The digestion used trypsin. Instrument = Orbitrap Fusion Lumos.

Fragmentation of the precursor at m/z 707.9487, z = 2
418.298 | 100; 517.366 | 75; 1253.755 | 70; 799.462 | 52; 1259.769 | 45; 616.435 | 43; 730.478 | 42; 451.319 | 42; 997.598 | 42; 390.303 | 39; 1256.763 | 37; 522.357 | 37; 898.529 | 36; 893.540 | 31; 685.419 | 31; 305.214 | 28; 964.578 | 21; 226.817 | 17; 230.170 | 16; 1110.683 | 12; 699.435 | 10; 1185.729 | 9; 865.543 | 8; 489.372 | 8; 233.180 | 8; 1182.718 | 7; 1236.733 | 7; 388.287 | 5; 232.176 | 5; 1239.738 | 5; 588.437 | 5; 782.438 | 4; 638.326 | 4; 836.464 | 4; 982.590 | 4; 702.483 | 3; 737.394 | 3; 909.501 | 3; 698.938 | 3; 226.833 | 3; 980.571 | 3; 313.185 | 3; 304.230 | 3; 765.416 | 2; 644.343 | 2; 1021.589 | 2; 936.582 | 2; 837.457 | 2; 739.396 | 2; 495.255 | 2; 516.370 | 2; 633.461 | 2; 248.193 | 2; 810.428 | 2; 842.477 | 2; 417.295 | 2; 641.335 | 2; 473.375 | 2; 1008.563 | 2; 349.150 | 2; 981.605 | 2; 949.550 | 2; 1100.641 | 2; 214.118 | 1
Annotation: int(VN) (214.118), tag ion (305.214), int(VVN) (313.185), int(NYA) (349.150), a1 (390.303), b1 (418.298), y1 (451.319), a2 (489.372), b2 (517.366), y2 (522.357), a3 (588.437), b3 (616.435), y3 (685.419), parent-H2O++ (698.938), parent-NH3++ (699.435), a4 (702.483), b4 (730.478), y4-NH3 (782.438), y4 (799.462), a5 (865.543), b5 (893.540), y5 (898.529), a6 (936.582), b6 (964.578), y6-NH3 (980.571), y6 (997.598)
Sequence: [TMTpro]-IVVNYAK[TMTpro]
Estimated confidence: near certain
Mods: a TMTpro tag on the N-terminus and a TMTpro tag on K7; Calculated mass: 1413.8841 Da; Mass error: -0.9 ppm; Share of listed intensity explained: 69%; Cleavages seen: 6 of 6; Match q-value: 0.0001